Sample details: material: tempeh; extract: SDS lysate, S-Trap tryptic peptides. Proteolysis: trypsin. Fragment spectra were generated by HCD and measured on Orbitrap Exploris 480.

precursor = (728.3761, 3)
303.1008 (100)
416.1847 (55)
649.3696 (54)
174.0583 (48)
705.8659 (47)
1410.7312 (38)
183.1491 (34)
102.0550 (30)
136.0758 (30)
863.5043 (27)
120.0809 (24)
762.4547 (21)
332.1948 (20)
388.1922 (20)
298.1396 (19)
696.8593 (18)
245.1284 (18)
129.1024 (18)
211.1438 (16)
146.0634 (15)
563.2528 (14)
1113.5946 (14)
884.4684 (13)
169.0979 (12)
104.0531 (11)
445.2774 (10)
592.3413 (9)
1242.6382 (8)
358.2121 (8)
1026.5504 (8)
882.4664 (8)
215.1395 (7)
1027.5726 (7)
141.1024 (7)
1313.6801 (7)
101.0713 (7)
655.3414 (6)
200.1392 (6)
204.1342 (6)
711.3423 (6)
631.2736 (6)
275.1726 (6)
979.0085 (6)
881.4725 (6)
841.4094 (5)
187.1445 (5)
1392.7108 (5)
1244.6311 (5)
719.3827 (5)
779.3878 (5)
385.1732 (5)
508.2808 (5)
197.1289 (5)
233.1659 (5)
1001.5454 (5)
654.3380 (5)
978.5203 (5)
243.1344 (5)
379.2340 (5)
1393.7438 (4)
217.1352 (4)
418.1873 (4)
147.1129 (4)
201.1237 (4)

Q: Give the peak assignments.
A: 102.0550 = immonium E; 104.0531 = immonium M; 120.0809 = immonium F; 129.1024 = y1-H2O+; 136.0758 = immonium Y; 141.1024 = PA-CO internal; 146.0634 = a1+; 147.1129 = y1+; 169.0979 = PA internal; 174.0583 = b1+; 183.1491 = PI-CO internal; 187.1445 = TL-CO internal; 197.1289 = TL-H2O internal; 204.1342 = y2+; 211.1438 = PI internal; 215.1395 = TL internal; 217.1352 = FP-CO internal; 243.1344 = EI internal; 245.1284 = FP internal; 275.1726 = y3+; 298.1396 = PAE internal; 303.1008 = b2+; 332.1948 = y4+; 358.2121 = IFP internal; 379.2340 = PIPA internal; 385.1732 = PAES internal; 388.1922 = a3+; 416.1847 = b3+; 445.2774 = y5+; 508.2808 = PIPAE internal; 563.2528 = b4+; 592.3413 = y6+; 649.3696 = y7+; 696.8593 = y14-H2O++; 705.8659 = y14++; 762.4547 = y8+; 863.5043 = y9+; 884.4684 = y17++; 1026.5504 = y10+; 1113.5946 = y11+; 1242.6382 = y12+; 1313.6801 = y13+; 1392.7108 = y14-H2O+; 1410.7312 = y14+

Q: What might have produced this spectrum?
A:
#1 [Acetyl]-MEIFPIPAESYTLGFIGAGK (99%)

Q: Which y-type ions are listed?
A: y1, y2, y3, y4, y5, y6, y7, y8, y9, y10, y11, y12, y13, y14 and y17.

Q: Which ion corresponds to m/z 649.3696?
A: You are looking at y7+ at m/z 649.3696, which corresponds to the last 7 residues (GFIGAGK), charge 1+.